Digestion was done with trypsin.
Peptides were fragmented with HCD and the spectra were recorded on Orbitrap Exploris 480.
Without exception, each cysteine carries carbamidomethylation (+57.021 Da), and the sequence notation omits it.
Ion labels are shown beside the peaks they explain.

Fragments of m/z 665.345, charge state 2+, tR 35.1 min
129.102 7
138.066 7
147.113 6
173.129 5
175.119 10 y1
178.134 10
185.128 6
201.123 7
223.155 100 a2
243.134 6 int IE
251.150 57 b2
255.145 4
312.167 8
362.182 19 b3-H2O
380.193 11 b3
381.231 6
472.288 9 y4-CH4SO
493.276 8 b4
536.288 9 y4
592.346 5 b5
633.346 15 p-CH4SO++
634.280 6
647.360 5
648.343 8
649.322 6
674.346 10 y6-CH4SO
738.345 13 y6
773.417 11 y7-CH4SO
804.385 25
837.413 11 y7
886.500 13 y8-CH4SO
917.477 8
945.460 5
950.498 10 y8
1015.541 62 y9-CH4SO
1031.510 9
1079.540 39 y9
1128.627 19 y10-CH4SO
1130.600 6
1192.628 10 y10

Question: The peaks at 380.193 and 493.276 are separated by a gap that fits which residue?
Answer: The residue mass of leucine or isoleucine (L/I) is 113.084, which matches the gap of 113.083.

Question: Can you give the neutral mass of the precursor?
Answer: Neutral mass = 2 × (m/z − 1.00728) = 1328.675 Da.

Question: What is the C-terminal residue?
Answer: Arginine [R].

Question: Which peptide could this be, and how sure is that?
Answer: HIELVSDIM[Oxidation]TR - 0.99

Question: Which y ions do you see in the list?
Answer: y1, y4, y6, y7, y8, y9 and y10.

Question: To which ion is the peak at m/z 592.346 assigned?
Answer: m/z: 592.346 | Ion: b5 | Description: the first 5 residues (HIELV), charge 1+

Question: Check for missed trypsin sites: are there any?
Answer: No missed sites.

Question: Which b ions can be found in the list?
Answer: b2, b3, b4 and b5.